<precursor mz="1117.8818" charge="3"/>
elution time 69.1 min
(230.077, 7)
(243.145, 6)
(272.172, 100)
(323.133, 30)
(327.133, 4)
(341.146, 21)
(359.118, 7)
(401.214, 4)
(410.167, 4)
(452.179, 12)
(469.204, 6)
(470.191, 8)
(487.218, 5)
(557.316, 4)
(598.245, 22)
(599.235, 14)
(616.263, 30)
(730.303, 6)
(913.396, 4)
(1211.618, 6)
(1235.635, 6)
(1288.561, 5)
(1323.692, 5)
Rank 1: (ac)-SDNKENTVTEQPVAAATTEAPAEVVAEREPR (confidence 0.90)
Calculated monoisotopic mass: 3350.6226 Da | Error: +0.3 ppm | Backbone bonds with an ion: 10 of 30 | Precursor neutral mass: 3350.624 Da | Residues the ladder does not order: S1-N3, T7-V8, T9-Q11, P12-E19, A20-E27, P30-R31
Peak annotations: 230.077 -> int DN | 243.145 -> int NK | 272.172 -> y2+ | 359.118 -> b3+ | 401.214 -> y3+ | 469.204 -> b4-H2O+ | 470.191 -> b4-NH3+ | 487.218 -> b4+ | 557.316 -> y4+ | 598.245 -> b5-H2O+ | 599.235 -> b5-NH3+ | 616.263 -> b5+ | 730.303 -> b6+ | 913.396 -> b8-NH3+ | 1211.618 -> y23++ | 1235.635 -> y11-NH3+ | 1288.561 -> b11+ | 1323.692 -> y12+

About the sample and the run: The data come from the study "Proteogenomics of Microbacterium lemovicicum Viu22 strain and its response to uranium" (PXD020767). Sample source (organism): Microbacterium sp. LEw-1055. Recorded for this sample: strain: Viu22. Enzyme used for proteolysis: trypsin. The experiment used Q Exactive HF as its mass spectrometer.